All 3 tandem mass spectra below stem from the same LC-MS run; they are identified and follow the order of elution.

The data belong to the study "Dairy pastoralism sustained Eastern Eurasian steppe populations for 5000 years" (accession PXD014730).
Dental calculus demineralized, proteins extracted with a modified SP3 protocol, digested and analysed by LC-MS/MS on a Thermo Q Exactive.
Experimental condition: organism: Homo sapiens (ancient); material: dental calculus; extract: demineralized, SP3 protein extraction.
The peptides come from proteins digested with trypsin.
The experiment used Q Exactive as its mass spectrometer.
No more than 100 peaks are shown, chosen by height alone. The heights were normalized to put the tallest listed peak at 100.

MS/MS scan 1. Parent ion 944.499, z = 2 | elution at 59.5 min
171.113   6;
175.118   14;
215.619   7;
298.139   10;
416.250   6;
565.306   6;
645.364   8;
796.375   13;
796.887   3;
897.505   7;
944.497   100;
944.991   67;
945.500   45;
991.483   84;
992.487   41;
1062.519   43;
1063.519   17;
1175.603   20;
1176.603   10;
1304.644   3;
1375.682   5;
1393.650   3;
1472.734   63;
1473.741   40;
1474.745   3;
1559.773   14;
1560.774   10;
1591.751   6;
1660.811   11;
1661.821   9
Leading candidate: KVTSPAELAPEAEAFTAR [near certain]
PTMs: none | Explained intensity: 93% | Bonds covered: 10 of 17 | Observed mass: 1886.983 Da | Order taken from the database: K1-V2, P10-E13, A14-A17
Peaks accounted for: y1 at 175.118, internal PAE at 298.139, b4 at 416.250, y5 at 565.306, b9 at 897.505, precursor^2 at 944.497, precursor^2 M+1 at 944.991, precursor^2 M+2 at 945.500, y9 at 991.483, y9 M+1 at 992.487, y10 at 1062.519, y10 M+1 at 1063.519, y11 at 1175.603, y11 M+1 at 1176.603, y12 at 1304.644, y13 at 1375.682, y14 at 1472.734, y14 M+1 at 1473.741, y14 M+2 at 1474.745, y15 at 1559.773, y15 M+1 at 1560.774, y16 at 1660.811, y16 M+1 at 1661.821

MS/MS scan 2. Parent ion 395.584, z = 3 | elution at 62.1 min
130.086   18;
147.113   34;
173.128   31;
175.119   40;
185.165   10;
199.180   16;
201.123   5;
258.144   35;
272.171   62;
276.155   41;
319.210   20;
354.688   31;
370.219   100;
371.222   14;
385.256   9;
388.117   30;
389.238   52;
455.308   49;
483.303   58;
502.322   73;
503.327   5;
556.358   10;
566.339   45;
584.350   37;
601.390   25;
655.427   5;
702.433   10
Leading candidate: RGVGLTVLLEK [near certain]
PTMs: none | Explained intensity: 74% | Bonds covered: 7 of 10 | Observed mass: 1183.730 Da | Order taken from the database: R1-G4
Peaks accounted for: y1-17 at 130.086, y1 at 147.113, internal TV-28 at 173.128, internal TV at 201.123, y2-18 at 258.144, y2 at 276.155, b4 at 370.219, b4 M+1 at 371.222, y3 at 389.238, a5 at 455.308, b5 at 483.303, y4 at 502.322, y4 M+1 at 503.327, a6 at 556.358, b6-18 at 566.339, b6 at 584.350, y5 at 601.390, y6 at 702.433

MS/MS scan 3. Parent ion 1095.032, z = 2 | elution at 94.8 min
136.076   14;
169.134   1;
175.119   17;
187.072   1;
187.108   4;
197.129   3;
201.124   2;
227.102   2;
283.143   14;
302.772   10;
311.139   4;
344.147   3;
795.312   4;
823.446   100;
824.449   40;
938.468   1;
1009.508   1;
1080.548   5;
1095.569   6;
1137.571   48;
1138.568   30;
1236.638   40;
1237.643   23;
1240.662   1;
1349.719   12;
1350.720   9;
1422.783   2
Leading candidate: FYADDDLIVGAADPYQLFR [near certain]
PTMs: none | Explained intensity: 91% | Bonds covered: 9 of 18 | Observed mass: 2188.049 Da | Order taken from the database: F1-Y2, A3-L7, P14-F18
Peaks accounted for: Imm-Y at 136.076, y1 at 175.119, internal AD at 187.072, a2 at 283.143, b2 at 311.139, internal DDL at 344.147, y6 at 823.446, y6 M+1 at 824.449, y7 at 938.468, y8 at 1009.508, y9 at 1080.548, y10 at 1137.571, y10 M+1 at 1138.568, y11 at 1236.638, y11 M+1 at 1237.643, y12 at 1349.719, y12 M+1 at 1350.720